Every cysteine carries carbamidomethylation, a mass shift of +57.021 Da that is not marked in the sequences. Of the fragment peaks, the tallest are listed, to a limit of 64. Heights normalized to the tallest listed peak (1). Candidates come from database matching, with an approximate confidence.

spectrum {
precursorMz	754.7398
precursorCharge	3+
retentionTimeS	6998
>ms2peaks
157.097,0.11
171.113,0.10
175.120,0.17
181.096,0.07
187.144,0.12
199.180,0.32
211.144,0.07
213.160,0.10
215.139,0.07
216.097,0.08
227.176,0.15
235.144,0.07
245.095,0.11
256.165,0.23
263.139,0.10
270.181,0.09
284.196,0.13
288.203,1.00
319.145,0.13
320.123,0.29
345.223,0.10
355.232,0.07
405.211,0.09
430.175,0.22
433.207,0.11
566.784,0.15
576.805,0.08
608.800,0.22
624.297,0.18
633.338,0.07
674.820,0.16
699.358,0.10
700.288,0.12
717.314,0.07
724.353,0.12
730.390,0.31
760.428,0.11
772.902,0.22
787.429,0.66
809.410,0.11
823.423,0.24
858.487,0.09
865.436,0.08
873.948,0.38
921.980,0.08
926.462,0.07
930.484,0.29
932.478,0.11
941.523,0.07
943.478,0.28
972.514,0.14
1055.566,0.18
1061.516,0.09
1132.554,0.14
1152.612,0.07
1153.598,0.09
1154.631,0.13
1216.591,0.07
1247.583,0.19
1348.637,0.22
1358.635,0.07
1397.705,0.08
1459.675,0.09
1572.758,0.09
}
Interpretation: GVVYLLGIVTN(deam)AEGDKATDVAR
Confidence in the match: 0.99
Formula: C99H164N26O34; Calculated mass: 2261.1903 Da; Precursor error: +3.2 ppm; Intensity explained: 24%; Bond coverage: 12 of 21; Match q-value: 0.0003; Species: Cupriavidus metallidurans; Precursor neutral mass: 2261.198 Da
Peaks accounted for:
b2	157.097
y1	175.120
b3	256.165
int GIV	270.181
int LLG	284.196
y3	345.223
y11++	566.784
y12++	624.297
y13++	674.820
y14++	724.353
y7	760.428
y16++	809.410
y9	932.478
y10	1061.516
y11	1132.554
y12	1247.583
y13	1348.637

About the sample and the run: The sample under study is from Cupriavidus metallidurans CH34. The sample: medium: Tris-buffered mineral salt medium with sodium gluconate. The peptides result from digestion with trypsin. Fragmentation: HCD; instrument: Orbitrap Exploris 480.